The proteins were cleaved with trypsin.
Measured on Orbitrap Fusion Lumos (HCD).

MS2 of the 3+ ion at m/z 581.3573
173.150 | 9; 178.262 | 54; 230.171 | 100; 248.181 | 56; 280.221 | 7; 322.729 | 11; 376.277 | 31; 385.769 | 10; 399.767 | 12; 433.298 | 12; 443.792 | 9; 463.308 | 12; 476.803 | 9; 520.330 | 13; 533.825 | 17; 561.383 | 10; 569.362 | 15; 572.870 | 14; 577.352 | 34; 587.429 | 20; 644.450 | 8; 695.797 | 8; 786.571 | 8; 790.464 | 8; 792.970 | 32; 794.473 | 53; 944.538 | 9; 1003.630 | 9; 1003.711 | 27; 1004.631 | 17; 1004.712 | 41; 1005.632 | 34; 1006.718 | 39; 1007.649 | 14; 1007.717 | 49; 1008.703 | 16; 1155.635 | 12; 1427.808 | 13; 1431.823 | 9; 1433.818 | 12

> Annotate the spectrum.
intact tag 230.171 | b2²⁺ 322.729 | y1 376.277 | b4²⁺ 399.767 | y2 463.308 | b6²⁺ 476.803 | y3 520.330 | b8²⁺ 533.825 | y4 577.352 | b1 587.429 | b2 644.450 | y7 790.464 | y9 944.538 | y12 1155.635

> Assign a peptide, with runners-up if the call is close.
  (+229.16)-K(+229.16)GPGPGGGVGGSK(+229.16): 99%

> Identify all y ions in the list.
y1, y2, y3, y4, y7, y9 and y12.